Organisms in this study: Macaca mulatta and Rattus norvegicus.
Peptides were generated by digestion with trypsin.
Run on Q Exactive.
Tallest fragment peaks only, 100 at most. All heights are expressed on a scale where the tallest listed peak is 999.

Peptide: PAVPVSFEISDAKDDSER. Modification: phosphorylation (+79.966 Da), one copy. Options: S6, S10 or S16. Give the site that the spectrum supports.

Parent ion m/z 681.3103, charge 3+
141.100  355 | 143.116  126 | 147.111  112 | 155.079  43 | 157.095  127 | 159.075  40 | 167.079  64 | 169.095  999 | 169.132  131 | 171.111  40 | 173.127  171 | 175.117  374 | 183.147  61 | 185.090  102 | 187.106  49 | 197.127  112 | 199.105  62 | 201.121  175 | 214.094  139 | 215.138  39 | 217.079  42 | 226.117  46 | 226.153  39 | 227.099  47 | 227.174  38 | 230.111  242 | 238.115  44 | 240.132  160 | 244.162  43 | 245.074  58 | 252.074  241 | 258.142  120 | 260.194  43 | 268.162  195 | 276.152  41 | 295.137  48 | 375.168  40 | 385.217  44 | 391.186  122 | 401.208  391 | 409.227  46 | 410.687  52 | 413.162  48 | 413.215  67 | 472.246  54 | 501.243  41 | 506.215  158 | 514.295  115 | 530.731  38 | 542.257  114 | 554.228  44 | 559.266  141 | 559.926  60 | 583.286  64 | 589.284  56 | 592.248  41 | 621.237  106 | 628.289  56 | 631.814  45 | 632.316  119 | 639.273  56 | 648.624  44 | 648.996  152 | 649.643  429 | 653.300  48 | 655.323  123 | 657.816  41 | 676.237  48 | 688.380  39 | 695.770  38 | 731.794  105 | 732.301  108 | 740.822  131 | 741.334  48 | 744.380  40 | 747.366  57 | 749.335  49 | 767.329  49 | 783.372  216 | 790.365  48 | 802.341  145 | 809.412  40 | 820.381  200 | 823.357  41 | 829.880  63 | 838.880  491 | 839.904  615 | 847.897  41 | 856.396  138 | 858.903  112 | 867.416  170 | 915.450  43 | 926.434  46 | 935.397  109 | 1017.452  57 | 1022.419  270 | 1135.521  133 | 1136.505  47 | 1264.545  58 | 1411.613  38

A modification at S6 accounts for y9 at 1022.419, y10 at 1135.521 and y11 at 1264.545, whereas one at S10 does not. Putting the modification on S6 matches y4 at 506.215, y7 at 820.381 and y9 at 1022.419; putting it on S16 does not. The modified site is S6, giving PAVPVS(ph)FEISDAKDDSER.

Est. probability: 99%
What each peak is: 141.100 (a2) | 169.095 (b2) | 175.117 (y1) | 268.162 (b3) | 375.168 (y6^2) | 391.186 (y3) | 410.687 (y7^2) | 506.215 (y4) | 592.248 (y15^3) | 621.237 (y5) | 732.301 (y6-17) | 740.822 (y13-98^2) | 749.335 (y6) | 790.365 (y14-98^2) | 809.412 (b8-98) | 820.381 (y7) | 838.880 (y15-98^2) | 935.397 (y8) | 1022.419 (y9) | 1135.521 (y10) | 1264.545 (y11) | 1411.613 (y12)